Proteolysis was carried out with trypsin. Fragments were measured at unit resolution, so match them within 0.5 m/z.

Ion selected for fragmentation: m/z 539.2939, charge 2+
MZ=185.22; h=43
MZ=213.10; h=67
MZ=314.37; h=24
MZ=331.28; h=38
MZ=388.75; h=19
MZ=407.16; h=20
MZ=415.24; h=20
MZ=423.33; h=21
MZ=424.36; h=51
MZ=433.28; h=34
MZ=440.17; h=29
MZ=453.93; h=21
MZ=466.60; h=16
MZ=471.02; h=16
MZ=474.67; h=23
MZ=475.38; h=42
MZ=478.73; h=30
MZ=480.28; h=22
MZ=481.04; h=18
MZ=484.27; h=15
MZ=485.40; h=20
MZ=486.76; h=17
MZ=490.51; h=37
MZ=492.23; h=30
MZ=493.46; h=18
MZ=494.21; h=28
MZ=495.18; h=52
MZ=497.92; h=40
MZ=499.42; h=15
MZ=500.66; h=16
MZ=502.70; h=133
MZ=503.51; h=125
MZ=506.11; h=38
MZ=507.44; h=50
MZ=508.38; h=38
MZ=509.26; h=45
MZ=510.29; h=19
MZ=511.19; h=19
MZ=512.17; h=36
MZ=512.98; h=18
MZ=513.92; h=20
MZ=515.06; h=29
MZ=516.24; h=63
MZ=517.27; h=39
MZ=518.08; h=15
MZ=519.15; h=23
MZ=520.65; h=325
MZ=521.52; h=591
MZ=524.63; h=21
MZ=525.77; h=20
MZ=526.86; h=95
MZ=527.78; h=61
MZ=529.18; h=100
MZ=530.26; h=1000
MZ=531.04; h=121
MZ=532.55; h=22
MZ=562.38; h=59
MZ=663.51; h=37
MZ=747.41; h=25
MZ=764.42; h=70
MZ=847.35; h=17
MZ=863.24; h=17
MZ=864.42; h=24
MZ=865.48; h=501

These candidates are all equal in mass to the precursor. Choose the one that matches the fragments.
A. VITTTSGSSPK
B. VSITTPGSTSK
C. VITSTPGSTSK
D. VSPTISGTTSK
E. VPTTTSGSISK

A; VITTTSGSSPK. b and y ions with a match: 12 for A, 1 for B, 6 for C, 2 for D and 1 for E.

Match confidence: 99%
Peaks accounted for: 331.28 is y3, 475.38 is y5, 562.38 is y6, 764.42 is y8, 865.48 is y9, 433.28 is y9^2+, 415.24 is b4, 185.22 is a2, 530.26 is p-H2O^2+